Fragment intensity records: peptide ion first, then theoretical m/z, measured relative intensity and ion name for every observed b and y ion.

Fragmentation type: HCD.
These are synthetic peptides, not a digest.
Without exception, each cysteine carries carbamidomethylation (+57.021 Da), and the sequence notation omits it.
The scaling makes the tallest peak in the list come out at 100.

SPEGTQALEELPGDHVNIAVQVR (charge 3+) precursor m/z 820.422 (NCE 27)
175.119/7 y_1
185.092/19 b_2
274.187/4 y_2
314.135/14 b_3
371.156/7 b_4
402.246/6 y_3
472.204/9 b_5
501.314/5 y_4
518.307/15 y_9^2
572.352/11 y_5
600.262/11 b_6
604.331/8 y_11^2
652.857/100 y_12^2
671.299/13 b_7
685.436/6 y_6
709.399/32 y_13^2
773.920/16 y_14^2
781.360/16 b_15^2
784.384/14 b_8
799.478/36 y_7
830.894/9 b_16^2
838.442/39 y_15^2
887.916/5 b_17^2
894.984/38 y_16^2
898.547/16 y_8
913.426/6 b_9
930.502/46 y_17^2
944.458/4 b_18^2
994.532/19 y_18^2
1042.469/9 b_10
1045.055/13 y_19^2
1073.566/27 y_20^2
1138.088/13 y_21^2
1155.553/7 b_11
1207.654/4 y_11
1304.707/40 y_12

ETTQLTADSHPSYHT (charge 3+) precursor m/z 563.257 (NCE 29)
120.066/4 y_1
231.098/10 b_2
257.124/12 y_2
302.640/4 y_5^2
371.169/4 y_6^2
414.685/21 y_7^2
420.188/2 y_3
460.204/5 b_4
472.199/12 y_8^2
507.220/5 y_4
507.717/37 y_9^2
558.241/100 y_10^2
604.273/52 y_5
614.783/67 y_11^2
678.813/9 y_12^2
729.336/18 y_13^2
741.331/5 y_6
779.860/2 y_14^2
828.363/9 y_7
943.390/9 y_8
1014.428/10 y_9
1115.475/11 y_10
1228.559/5 y_11

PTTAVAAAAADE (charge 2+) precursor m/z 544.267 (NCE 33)
148.060/97 y_1
199.108/7 b_2
263.087/100 y_2
300.155/13 b_3
334.124/16 y_3
371.193/44 b_4
405.162/8 y_4
470.261/27 b_5
476.199/5 y_5
541.298/33 b_6
612.335/57 b_7
683.372/45 b_8
754.409/15 b_9
825.446/3 b_10
940.473/5 b_11

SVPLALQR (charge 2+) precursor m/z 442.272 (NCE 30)
175.119/5 y_1
187.108/10 b_2
284.160/1 b_3
300.695/1 y_5^2
303.178/3 y_2
349.221/100 y_6^2
416.262/10 y_3
487.299/71 y_4
600.383/39 y_5
697.436/66 y_6

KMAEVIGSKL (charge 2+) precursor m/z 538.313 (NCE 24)
132.102/9 y_1
260.143/12 b_2
260.197/17 y_2
331.180/6 b_3
347.229/8 y_3
404.250/34 y_4
460.222/9 b_4
472.765/19 b_9^2
517.334/22 y_5
559.291/26 b_5
616.403/16 y_6
672.375/39 b_6
729.396/15 b_7
745.445/12 y_7
944.523/15 b_9
947.523/100 y_9

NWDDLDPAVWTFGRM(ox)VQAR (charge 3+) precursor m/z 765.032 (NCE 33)
175.119/8 y_1
301.130/12 b_2
416.156/3 b_3
531.183/3 b_4
541.282/3 y_9^2
634.322/3 y_10^2
719.375/4 y_12^2
767.901/100 y_13^2
825.414/21 y_14^2
881.956/8 y_15^2
939.470/19 y_16^2
996.983/45 y_17^2

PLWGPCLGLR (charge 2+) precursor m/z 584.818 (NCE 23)
175.119/2 y_1
211.144/59 b_2
345.224/2 y_3
358.200/4 y_6^2
397.223/26 b_3
454.245/21 b_4
479.750/61 y_8^2
536.292/9 y_9^2
715.392/31 y_6
772.413/59 y_7
824.412/2 b_7
958.493/100 y_8
994.518/2 b_9
1071.577/7 y_9